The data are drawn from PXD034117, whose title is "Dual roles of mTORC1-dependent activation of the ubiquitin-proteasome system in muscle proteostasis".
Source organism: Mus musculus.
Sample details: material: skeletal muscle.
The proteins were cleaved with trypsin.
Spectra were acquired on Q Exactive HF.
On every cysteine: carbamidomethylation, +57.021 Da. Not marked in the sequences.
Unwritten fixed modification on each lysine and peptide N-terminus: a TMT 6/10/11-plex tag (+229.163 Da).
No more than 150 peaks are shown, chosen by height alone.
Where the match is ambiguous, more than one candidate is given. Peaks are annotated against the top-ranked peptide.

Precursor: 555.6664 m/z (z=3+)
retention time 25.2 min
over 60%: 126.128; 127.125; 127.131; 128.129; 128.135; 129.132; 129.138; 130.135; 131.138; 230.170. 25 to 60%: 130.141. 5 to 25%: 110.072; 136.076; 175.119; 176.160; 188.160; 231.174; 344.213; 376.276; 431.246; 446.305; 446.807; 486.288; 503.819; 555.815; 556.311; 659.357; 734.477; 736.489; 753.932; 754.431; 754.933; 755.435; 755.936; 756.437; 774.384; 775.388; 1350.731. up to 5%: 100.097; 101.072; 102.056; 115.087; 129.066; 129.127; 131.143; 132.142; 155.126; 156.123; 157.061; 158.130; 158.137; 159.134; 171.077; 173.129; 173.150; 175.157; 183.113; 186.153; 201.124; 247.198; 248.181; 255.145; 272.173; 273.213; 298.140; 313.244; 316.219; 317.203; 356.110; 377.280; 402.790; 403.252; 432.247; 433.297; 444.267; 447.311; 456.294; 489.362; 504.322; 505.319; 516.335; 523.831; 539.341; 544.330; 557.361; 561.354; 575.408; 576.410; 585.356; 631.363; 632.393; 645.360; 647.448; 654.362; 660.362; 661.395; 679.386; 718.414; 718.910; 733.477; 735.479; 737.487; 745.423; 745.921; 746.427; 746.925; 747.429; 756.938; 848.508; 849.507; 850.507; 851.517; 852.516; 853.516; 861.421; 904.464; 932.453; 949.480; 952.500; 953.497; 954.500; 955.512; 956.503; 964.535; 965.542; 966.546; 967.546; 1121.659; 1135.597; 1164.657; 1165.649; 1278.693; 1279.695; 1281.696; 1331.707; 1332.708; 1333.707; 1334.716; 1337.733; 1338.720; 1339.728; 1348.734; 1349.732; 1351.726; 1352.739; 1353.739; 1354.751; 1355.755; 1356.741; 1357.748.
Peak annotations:
| m/z | ion |
|---|---|
| 130.135 | reporter ion |
| 127.131 | reporter ion |
| 129.132 | reporter ion |
| 129.138 | reporter ion |
| 127.125 | reporter ion |
| 131.138 | reporter ion |
| 230.170 | tag ion |
| 128.129 | reporter ion |
| 128.135 | reporter ion |
| 126.128 | reporter ion |
| 130.141 | reporter ion |
| 376.276 | y1 |
| 446.305 | y4 2+ |
| 774.384 | b5 |
| 659.357 | b4 |
| 344.213 | b1 |
| 431.246 | b2 |
| 503.819 | y5 2+ |
| 231.174 | tag ion M+1 |
| 446.807 | y4 2+ M+1 |
| 775.388 | b5 M+1 |
| 544.330 | b3 |
| 403.252 | a2 |
| 316.219 | a1 |
| 377.280 | y1 M+1 |
| 932.453 | b7 |
| 504.322 | y5 2+ M+1 |
| 661.395 | y8 2+ |
| 660.362 | b4 M+1 |
| 516.335 | a3 |
| 132.142 | reporter ion M+1 |
| 861.421 | b6 |
| 631.363 | a4 |
| 645.360 | b8 2+ |
| 402.790 | y3 2+ |
| 432.247 | b2 M+1 |
| 131.143 | reporter ion |
| 1121.659 | y6 |
| 129.127 | reporter ion |
| 447.311 | y4 2+ M+2 |
| 904.464 | a7 |
Sequences that fit: {"NSLDDSAKK": 0.99}
Chemical formula: C63[13C]12H128N15[15N]3O23
Mass error: +3.6 ppm
Intensity explained: 74%
Backbone bonds with an ion: 8 of 8
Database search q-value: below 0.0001
Protein: Signal peptidase complex subunit 2 (Spcs2, Q9CYN2)
Measured neutral mass: 1663.977 Da
Order not fixed by the main ion series: none